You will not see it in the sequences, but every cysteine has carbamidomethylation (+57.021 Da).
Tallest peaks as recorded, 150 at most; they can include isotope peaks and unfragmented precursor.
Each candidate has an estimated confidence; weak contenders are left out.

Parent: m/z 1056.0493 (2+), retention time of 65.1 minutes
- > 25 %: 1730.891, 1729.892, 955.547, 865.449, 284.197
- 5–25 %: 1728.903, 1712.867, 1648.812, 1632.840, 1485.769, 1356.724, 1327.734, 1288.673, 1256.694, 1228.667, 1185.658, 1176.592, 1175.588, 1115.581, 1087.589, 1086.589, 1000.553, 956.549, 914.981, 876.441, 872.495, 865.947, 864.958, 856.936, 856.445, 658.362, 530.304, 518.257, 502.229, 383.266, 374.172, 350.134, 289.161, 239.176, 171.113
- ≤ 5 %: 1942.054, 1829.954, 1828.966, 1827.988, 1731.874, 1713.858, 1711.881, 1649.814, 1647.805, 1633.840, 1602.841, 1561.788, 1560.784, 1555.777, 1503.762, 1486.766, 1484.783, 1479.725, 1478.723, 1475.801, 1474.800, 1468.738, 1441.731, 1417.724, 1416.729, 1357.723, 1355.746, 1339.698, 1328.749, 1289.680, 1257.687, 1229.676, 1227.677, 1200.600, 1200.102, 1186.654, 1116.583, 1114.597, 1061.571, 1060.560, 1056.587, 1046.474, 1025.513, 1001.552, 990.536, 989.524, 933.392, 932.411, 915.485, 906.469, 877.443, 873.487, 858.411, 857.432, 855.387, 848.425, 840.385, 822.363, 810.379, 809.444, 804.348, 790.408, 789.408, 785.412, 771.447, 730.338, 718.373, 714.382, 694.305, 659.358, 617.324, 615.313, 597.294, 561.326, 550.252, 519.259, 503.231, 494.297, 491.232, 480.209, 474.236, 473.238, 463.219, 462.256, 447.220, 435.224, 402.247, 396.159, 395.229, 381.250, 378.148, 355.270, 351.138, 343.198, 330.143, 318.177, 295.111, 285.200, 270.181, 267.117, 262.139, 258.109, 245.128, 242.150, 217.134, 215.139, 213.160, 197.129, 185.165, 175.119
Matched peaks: y9 955.547, y10 1086.589, y9 isotope 956.549, y12 1256.694, y13 1327.734, y10 isotope 1087.589, y11 1185.658, y14 1474.800, b3 396.159, y13 isotope 1328.749, y14 isotope 1475.801, b3-H2O 378.148, y4 462.256, b9 1025.513, b2 295.111, y11 isotope 1186.654, y12 isotope 1257.687, a2 267.117, b4-H2O 491.232, y5 561.326, y2 262.139
Suggested sequence: MYTLQFAAVMPPTVVSLDK (confident)
PTMs: none; Elemental formula: C97H155N21O27S2; Theoretical neutral mass: 2110.0843 Da; Intensity explained: 15%; Bond coverage: 11 of 18; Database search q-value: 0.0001; From protein: Glutathione synthetase (gshB, P73493); Protein's organism: Synechocystis sp.; Precursor neutral mass: 2110.084 Da; Residues the ladder does not order: M1-Y2, L4-Q5, P11-V14, S16-L17, D18-K19
Probably co-isolated: GEYLSGSQLDALSATVAEGNK, 2+, precursor 1055.52. Ions: y3 318.177, b3 350.134, y4 447.220, b4 463.219, y5 518.257, b5 550.252, y6 617.324, b7 694.305, y7 718.373, y8 789.408, b8 822.363, y9 876.441, y10 989.524, y11 1060.560, y12 1175.588, y13 1288.673, y14 1416.729, y15 1503.762, y16 1560.784

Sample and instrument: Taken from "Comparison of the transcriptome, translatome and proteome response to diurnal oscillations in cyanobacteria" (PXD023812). Species sampled: Synechocystis sp. PCC 6803 substr. GT-I. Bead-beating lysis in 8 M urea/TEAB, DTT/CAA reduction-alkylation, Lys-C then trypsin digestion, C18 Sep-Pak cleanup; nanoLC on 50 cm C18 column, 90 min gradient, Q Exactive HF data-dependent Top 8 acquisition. Experimental condition: strain: PCC 6803 substrain GT-I; material: cells; medium: BG-11; setting: turbidostat photobioreactor, artificial day-night light regime, 7% CO2. Proteolysis: trypsin. The spectra come from Q Exactive HF, and fragmentation was by HCD.